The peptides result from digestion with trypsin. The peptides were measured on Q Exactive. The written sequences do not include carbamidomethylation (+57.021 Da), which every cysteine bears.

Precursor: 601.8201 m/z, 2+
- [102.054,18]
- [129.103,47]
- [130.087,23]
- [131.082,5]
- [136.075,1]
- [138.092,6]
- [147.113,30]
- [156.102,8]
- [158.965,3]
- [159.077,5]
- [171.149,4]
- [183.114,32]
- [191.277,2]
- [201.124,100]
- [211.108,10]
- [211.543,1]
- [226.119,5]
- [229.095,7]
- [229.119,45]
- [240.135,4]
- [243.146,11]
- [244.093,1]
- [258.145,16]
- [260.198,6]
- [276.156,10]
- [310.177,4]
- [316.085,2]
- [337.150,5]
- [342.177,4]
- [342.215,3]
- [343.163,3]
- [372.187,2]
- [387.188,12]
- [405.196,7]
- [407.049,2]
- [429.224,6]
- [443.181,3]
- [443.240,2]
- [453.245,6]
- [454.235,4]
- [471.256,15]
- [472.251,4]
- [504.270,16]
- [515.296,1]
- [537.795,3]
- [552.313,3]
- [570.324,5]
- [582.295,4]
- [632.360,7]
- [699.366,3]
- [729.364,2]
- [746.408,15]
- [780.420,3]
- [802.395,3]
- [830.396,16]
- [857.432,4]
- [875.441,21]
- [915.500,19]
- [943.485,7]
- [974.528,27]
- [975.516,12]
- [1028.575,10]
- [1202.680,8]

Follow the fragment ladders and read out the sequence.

Precursor at m/z 601.8201 and 2+, hence neutral mass 1201.626 Da.

y series, C-terminal end first, starting from the mass of water plus a proton (19.018):
y1 147.113: +128.095 = K
y2 276.156: +129.043 = E
y3 405.196: +129.040 = E
y4 504.270: +99.074 = V
y5 632.360: +128.090 = K
y6 746.408: +114.048 = N
y7 875.441: +129.033 = E
y8 974.528: +99.087 = V
What remains between the final y ion and the whole peptide (MH+)? 228.10 = a gap that fits D + L/I, or E + V, or M + P, or N + N (order open)

From the N-terminus, the b series, with one proton (1.007) as its origin:
b2 229.119: +228.112 = a gap that fits D + L/I, or E + V, or M + P (order open)
b? 699.366: +470.247 = a gap of unknown composition

Putting the steps together: {228.112}VENKVEEK. This is not a full sequence.

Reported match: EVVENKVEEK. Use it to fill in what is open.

Gap 228.112 -> EV (228.111)
The peptide's calculated mass is 1201.619 Da.

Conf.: 99%
Explained peaks: a_1 = 102.054; y_1-18 = 129.103; y_1-17 = 130.087; y_1 = 147.113; a_2 = 201.124; b_2-18 = 211.108; b_2 = 229.119; internal NK = 243.146; internal EN = 244.093; y_2-18 = 258.145; y_2 = 276.156; b_3-18 = 310.177; internal NKV = 342.215; internal VEN = 343.163; internal ENK = 372.187; y_3-18 = 387.188; y_3 = 405.196; y_7-18(2+) = 429.224; internal VENK = 471.256; y_4 = 504.270; y_5 = 632.360; b_6 = 699.366; y_6-17 = 729.364; y_6 = 746.408; b_7-18 = 780.420; y_7-18 = 857.432; y_7 = 875.441; y_8 = 974.528